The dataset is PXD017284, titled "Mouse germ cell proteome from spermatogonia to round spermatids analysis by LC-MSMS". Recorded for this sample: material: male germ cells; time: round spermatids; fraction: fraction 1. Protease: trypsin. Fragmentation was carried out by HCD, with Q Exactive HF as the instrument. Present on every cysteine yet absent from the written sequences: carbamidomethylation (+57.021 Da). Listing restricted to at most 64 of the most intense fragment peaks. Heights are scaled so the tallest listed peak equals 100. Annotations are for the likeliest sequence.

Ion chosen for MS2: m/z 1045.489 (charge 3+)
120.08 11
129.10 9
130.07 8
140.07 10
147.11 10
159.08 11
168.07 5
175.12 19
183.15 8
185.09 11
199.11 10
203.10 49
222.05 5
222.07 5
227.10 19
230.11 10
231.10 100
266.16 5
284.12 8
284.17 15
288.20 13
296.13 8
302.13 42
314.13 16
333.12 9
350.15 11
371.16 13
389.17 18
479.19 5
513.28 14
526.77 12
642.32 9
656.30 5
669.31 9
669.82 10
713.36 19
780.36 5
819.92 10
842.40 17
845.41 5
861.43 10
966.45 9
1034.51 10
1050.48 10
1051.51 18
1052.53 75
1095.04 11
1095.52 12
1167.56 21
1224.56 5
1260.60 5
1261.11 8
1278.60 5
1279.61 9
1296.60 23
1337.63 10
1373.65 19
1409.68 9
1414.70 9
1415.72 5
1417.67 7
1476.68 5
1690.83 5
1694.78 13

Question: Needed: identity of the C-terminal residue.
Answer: K, that is, lysine.

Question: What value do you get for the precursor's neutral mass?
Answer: That works out to 3133.445 Da: (m/z − 1.00728) × 3.

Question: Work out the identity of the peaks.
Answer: 147.11 y1 | 284.17 y2 | 513.28 y4 | 642.32 y5 | 713.36 y6 | 842.40 y7 | 1052.53 y9 | 526.77 y9(2+) | 1167.56 y10 | 1296.60 y11 | 1409.68 y12 | 1051.51 y19(2+) | 1095.04 y20(2+) | 1260.60 y23(2+) | 1373.65 y25(2+) | 231.10 b2 | 302.13 b3 | 389.17 b4 | 129.10 y1-H2O | 266.16 y2-H2O | 1034.51 y9-H2O | 1278.60 y11-H2O | 284.12 b3-H2O | 371.16 b4-H2O | 203.10 a2 | 159.08 int. AS | 185.09 int. SP | 199.11 int. PE-CO | 227.10 int. PE | 230.11 int. TQ | 296.13 int. SPE-H2O | 314.13 int. SPE | 1261.11 y23(2+) isotope

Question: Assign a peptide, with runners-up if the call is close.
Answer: TEASPESMLSPSHGSNLIEDPLEAETQHK
Est. probability: 99%

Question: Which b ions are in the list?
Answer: b2, b3 and b4.

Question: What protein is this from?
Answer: Bromodomain-containing protein 8 (Brd8, Q8R3B7), residues 649 to 677.